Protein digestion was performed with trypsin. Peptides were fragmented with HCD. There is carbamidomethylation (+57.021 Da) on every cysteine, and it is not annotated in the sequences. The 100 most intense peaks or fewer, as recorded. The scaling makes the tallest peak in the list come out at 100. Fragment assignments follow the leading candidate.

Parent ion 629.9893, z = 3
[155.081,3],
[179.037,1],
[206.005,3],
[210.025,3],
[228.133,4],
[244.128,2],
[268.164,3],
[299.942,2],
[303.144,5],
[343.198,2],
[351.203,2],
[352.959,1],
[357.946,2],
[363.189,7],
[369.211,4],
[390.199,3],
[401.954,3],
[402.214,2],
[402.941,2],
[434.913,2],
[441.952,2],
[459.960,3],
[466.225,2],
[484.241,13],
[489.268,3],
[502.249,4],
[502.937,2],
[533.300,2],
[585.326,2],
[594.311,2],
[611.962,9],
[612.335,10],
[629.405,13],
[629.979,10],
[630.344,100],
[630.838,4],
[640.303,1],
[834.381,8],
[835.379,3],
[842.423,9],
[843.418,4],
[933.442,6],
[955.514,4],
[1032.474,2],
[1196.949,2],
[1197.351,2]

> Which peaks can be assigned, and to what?
244.128  b2
343.198  b3
390.199  y3
489.268  y4
585.326  b5
834.381  y7
835.379  y7 isotope
842.423  b7
933.442  y8
955.514  b8

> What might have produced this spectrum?
KDVIEQEIVSEEVNEK (99%)

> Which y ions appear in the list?
y3, y4, y7 and y8.